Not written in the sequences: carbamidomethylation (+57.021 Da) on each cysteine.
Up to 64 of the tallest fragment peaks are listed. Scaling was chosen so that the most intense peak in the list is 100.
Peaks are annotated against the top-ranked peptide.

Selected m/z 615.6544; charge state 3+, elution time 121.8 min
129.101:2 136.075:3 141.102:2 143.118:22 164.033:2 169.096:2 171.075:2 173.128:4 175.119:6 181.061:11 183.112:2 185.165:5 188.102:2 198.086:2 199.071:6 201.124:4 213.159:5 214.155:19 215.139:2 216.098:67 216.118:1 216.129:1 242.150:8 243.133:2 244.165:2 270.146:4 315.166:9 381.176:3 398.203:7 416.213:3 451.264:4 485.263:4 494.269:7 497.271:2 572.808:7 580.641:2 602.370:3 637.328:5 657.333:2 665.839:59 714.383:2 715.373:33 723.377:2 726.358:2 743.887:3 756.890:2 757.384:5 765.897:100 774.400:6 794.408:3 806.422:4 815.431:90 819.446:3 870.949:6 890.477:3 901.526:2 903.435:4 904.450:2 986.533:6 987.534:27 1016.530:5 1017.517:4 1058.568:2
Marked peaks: 173.128 internal-VT-CO, 175.119 y1, 183.112 internal-VT-H2O, 188.102 a2, 198.086 b2-H2O, 199.071 b2-NH3, 201.124 internal-VT, 215.139 internal-IE-CO, 216.098 b2, 243.133 internal-IE, 315.166 b3, 398.203 b4-H2O, 416.213 b4, 451.264 y8^2, 497.271 b5-H2O, 572.808 y10^2, 602.370 y5, 637.328 y11^2, 665.839 y12^2, 714.383 y6-NH3, 715.373 y13^2, 756.890 y14-H2O^2, 757.384 y14-NH3^2, 765.897 y14^2, 806.422 y15-H2O^2, 815.431 y15^2, 870.949 y16-NH3^2, 901.526 y8
Best candidate: SQVTVGENEGIESALRR
ID confidence: 0.99
Modifications: none | Elemental formula: C75H129N25O29 | Explained intensity: 71%

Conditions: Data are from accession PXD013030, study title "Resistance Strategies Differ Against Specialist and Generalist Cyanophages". Conditions of this sample: organism: Synechococcus; treatment: cyanophage infection. Protease for the digest: trypsin. Spectra were recorded on Q Exactive using HCD fragmentation.